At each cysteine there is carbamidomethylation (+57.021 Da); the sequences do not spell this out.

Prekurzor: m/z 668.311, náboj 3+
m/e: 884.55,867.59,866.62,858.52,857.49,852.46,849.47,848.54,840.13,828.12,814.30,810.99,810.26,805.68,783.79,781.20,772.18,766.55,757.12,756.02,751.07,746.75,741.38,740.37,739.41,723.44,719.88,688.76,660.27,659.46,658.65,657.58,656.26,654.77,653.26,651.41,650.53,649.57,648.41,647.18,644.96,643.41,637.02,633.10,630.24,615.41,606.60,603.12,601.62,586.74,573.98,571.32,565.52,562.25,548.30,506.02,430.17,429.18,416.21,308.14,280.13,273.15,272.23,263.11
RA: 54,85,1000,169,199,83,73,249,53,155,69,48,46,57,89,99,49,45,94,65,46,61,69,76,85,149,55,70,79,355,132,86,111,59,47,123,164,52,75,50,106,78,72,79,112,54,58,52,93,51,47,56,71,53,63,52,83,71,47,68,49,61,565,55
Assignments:
* 272.23 = y2
* 562.25 = y10²⁺
* 783.79 = y14²⁺
* 848.54 = y15²⁺
* 308.14 = b2
* 781.20 = b6
* 658.65 = b11²⁺
* 866.62 = b15²⁺
* 857.49 = b15-H2O²⁺
* 280.13 = a2
Ranked matches:
1. CFEDDNVIHVSNSVDPR (0.99)
Formula: C83H127N25O31S | Monoisotopic mass: 2001.8851 Da | Intensity explained: 37% | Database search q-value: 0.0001 | Neutral mass: 2001.911 Da | Order not shown by the fragments: C1-F2, D4-N6, I8-S11, N12-D15, P16-R17

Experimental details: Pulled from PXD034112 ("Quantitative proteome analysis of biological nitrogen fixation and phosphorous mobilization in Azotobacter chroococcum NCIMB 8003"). Experimental condition: organism: Azotobacter chroococcum; strain: NCIMB 8003; material: cells. The protease used was trypsin. Instrument: Orbitrap Fusion; fragmentation: CID. Expect fragment mass errors of up to 0.5 m/z.